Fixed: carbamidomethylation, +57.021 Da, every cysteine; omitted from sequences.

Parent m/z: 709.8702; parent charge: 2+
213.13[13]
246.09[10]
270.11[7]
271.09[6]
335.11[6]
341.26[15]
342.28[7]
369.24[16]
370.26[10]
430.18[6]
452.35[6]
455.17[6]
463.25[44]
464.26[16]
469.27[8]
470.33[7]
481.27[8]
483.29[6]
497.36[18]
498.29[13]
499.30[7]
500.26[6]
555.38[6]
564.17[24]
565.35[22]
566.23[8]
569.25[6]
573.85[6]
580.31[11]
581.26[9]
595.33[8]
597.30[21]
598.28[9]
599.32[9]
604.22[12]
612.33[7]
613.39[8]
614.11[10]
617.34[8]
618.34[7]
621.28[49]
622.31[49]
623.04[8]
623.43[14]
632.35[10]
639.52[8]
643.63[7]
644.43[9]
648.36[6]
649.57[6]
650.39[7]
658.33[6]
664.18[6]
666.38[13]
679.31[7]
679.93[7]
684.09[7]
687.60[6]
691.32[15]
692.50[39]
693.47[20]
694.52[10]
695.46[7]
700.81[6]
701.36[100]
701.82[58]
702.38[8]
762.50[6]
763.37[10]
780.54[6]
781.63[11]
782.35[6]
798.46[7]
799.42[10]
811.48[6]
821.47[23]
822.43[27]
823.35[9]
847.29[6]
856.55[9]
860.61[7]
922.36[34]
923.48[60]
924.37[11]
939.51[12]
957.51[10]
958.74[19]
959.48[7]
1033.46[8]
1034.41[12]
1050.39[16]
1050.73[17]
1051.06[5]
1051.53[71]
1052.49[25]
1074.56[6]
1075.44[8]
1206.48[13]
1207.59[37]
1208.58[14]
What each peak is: 213.13 -> b2 | 270.11 -> b3 | 335.11 -> y2 | 341.26 -> a4 | 369.24 -> b4 | 463.25 -> y4 | 464.26 -> y4 13C | 469.27 -> a5 | 497.36 -> b5 | 564.17 -> y5 | 580.31 -> b6-H2O | 604.22 -> y6-NH3 or y12^2 | 621.28 -> y6 | 691.32 -> y7-NH3 | 701.82 -> prec-NH3^2 | 780.54 -> b8-H2O | 798.46 -> b8 | 821.47 -> y8 | 922.36 -> y9 | 939.51 -> b10-NH3 | 1033.46 -> y10-NH3 | 1050.73 -> y10 | 1206.48 -> y12
Candidate: IVGVQTLSGTGACR
Confidence: near certain
Other possibilities: none close
PTMs: only the fixed ones | Theoretical neutral mass: 1417.7347 Da | Error: -6.3 ppm | Explained intensity: 30% | Bonds covered: 9 of 13 | Protein match: Aspartate aminotransferase (AB1Y20_009529, A0AB34K0Z0) | Measured neutral mass: 1417.726 Da | Stretches of unproven order: I1-V2, L7-S8, G11-A12, C13-R14

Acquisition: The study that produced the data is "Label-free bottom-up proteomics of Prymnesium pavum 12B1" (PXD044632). The analysed material came from Prymnesium parvum. For digestion, trypsin was used. The instrument was Orbitrap Fusion, and the fragmentation method was CID. Fragment m/z values are accurate only to about 0.5.